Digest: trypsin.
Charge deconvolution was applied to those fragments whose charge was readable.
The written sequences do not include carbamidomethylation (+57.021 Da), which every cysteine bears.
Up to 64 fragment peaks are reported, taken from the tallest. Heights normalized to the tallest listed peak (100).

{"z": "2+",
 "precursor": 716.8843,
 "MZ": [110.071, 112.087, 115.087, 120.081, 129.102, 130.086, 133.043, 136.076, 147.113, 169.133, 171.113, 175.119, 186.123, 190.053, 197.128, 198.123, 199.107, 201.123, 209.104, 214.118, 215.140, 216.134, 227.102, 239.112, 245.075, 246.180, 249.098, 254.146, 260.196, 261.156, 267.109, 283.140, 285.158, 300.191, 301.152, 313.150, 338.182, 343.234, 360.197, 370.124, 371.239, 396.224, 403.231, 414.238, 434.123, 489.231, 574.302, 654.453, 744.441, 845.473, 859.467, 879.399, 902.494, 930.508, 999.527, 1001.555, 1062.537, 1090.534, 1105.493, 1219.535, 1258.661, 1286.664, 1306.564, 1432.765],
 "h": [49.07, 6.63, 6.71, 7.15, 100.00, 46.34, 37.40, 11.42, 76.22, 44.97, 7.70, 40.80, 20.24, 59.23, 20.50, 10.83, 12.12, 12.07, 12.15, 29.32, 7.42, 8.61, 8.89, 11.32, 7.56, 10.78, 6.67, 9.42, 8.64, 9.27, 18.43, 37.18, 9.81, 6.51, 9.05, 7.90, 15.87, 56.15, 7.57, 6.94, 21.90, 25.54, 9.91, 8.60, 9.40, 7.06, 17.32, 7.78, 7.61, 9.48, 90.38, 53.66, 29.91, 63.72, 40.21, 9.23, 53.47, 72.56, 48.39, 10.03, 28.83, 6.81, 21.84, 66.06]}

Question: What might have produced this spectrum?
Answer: ITRPYLDACPVK
Match confidence: very high

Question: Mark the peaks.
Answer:
imm. R-17: 112.087
y1-18: 129.102
y1-17: 130.086
imm. C(cam): 133.043
imm. Y: 136.076
y1: 147.113
b2-18: 197.128
b2: 215.140
y2: 246.180
y3: 343.234
b3: 371.239
internal PYLD: 489.231
y5: 574.302
b6: 744.441
b7: 859.467
b8: 930.508
y9: 1062.537
b9: 1090.534
a11: 1258.661
b11: 1286.664
precursor: 1432.765

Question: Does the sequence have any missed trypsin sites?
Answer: No.